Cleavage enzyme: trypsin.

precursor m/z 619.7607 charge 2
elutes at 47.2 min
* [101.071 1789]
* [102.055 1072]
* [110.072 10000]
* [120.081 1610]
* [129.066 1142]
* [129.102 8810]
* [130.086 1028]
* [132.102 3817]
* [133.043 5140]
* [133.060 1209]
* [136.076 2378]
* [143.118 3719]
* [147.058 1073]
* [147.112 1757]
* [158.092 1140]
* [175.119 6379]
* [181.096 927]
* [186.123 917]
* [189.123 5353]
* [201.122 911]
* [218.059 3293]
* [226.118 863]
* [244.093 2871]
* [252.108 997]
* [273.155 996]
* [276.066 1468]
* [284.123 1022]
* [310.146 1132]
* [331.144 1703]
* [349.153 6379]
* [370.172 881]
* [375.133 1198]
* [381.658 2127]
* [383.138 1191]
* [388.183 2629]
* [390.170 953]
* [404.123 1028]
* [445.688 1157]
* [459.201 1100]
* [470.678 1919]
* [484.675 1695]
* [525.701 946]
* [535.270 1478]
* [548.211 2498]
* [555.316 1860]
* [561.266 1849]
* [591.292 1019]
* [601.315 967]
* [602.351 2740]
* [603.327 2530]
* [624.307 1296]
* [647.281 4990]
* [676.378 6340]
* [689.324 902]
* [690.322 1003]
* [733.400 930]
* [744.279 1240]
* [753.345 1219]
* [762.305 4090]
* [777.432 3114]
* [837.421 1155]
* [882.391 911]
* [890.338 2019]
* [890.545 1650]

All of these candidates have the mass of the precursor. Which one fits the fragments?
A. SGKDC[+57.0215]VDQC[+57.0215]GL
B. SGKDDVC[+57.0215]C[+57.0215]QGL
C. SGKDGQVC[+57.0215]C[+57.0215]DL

A = SGKDC[+57.0215]VDQC[+57.0215]GL.

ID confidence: firm
Ion assignments: y1 132.10; y2 189.12; y3 349.15; b3 273.16; b4 388.18; b5 548.21; b6 647.28; b7 762.31; b7^2 381.66; b8^2 445.69; b9^2 525.70; y3-18 331.14; y4-18 459.20; b4-18 370.17; int. DC[+57.0215]V 375.13; int. DQC[+57.0215] 404.12; immonium Q 101.07; immonium C(cam) 133.04